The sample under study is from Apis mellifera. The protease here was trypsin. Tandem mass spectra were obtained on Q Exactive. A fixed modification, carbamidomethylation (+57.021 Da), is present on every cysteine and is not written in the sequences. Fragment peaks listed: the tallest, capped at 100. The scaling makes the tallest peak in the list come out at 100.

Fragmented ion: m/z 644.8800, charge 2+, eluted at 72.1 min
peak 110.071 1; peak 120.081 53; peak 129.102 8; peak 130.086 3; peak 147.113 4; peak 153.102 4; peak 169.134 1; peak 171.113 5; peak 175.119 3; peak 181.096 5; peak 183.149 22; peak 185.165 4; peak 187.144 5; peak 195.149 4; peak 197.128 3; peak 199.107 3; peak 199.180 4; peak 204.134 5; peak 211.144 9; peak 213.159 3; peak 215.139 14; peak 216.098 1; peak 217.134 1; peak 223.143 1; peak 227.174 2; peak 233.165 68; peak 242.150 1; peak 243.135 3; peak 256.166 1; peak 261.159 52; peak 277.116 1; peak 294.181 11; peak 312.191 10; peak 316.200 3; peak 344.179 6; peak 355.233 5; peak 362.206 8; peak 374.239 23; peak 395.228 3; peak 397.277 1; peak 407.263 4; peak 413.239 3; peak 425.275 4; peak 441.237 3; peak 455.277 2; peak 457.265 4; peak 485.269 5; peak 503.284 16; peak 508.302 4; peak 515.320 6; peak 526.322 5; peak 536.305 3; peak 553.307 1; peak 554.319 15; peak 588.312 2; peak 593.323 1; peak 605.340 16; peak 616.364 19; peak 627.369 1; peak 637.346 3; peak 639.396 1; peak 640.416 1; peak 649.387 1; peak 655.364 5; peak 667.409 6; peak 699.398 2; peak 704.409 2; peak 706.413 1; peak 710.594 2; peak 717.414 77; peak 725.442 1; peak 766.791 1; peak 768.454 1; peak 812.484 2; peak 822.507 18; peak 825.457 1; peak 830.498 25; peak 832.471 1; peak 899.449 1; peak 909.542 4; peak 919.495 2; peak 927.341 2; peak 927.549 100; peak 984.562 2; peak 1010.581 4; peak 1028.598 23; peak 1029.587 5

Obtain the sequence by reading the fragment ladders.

Precursor record: m/z 644.8800 | charge 2+ | neutral mass 1287.745 Da.

y ions read from the C-terminal end; the starting point is water plus a proton (19.018):
y1 147.113: +128.095 = K
y2 204.134: +57.021 = G
y4 374.239: +170.105 = a mass that would fit A + V, or G + L/I
y5 503.284: +129.045 = E
y6 616.364: +113.080 = L/I
y7 717.414: +101.050 = T
y8 830.498: +113.084 = L/I
y9 927.549: +97.051 = P
Intact peptide (MH+) less the final y ion: 361.20 = a gap that this step does not resolve

b ladder, starting at 1.007 for a proton, read from the N-terminus:
b2 261.159: +260.152 = a mass that would fit F + L/I
b3 362.206: +101.047 = T
b? 1028.598: +666.392 = a gap that this step does not resolve
MH+ - H2O - last b ion: 242.14 = a mass that would fit E + L/I, or K + N

Across the two ladders, b 1028.598 to the complement of y 374.239: 113.08 = L/I
Across the two ladders, b 1028.598 to the complement of y 204.134: 57.03 = G

These singly charged ions give only part of the sequence: [gap 260.152]TPLTLELGGK. Read L as L or I.

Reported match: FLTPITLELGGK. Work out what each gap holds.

The gap of 260.152 is FL, calculated 260.152.
Total: 1287.744 Da calculated, 1287.745 Da from the precursor.

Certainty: 99%
Ion assignments: {"147.113": "y1+", "204.134": "y2+", "374.239": "y4+", "503.284": "y5+", "616.364": "y6+", "717.414": "y7+", "830.498": "y8+", "927.549": "y9+", "261.159": "b2+", "362.206": "b3+", "1028.598": "b9+", "129.102": "y1-H2O+", "130.086": "y1-NH3+", "485.269": "y5-H2O+", "699.398": "y7-H2O+", "812.484": "y8-H2O+", "909.542": "y9-H2O+", "455.277": "y9-H2O++", "1010.581": "b9-H2O+", "233.165": "a2+", "171.113": "internal-LG", "181.096": "internal-TP-H2O", "183.149": "internal-PI-CO", "187.144": "internal-LT-CO", "197.128": "internal-LT-H2O", "199.107": "internal-TP", "211.144": "internal-PI", "215.139": "internal-LT", "243.135": "internal-LE", "294.181": "internal-LTP-H2O", "312.191": "internal-LTP", "344.179": "internal-TLE", "413.239": "internal-TPIT", "425.275": "internal-LTPI", "457.265": "internal-ITLE", "554.319": "internal-PITLE", "120.081": "imm. F"}